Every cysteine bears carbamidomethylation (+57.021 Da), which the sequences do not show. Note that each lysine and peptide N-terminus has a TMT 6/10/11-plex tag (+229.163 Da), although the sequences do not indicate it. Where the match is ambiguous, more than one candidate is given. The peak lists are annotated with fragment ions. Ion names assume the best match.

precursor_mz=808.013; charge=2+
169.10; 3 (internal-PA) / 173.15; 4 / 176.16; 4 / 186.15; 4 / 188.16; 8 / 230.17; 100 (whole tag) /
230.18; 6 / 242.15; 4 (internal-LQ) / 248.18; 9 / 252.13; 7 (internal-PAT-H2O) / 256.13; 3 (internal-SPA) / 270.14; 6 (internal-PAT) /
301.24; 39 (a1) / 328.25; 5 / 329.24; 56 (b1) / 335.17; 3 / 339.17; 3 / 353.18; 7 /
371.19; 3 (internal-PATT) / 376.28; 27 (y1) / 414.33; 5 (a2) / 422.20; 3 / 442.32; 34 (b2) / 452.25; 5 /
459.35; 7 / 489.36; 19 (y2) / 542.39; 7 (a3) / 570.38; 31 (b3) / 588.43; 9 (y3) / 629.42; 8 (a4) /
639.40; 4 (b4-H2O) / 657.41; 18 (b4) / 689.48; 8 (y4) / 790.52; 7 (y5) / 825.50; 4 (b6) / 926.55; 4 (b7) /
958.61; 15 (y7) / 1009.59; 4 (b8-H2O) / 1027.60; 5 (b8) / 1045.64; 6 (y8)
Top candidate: VLQSPATTVLK
Conf.: firm
Bonds covered: 9 of 10 | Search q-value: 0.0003 | Order not fixed by the main ion series: P5-A6

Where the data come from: The specimen is from Rattus norvegicus. Sample conditions: material: whole brain. Digestion: trypsin. Measured on Orbitrap Fusion (HCD).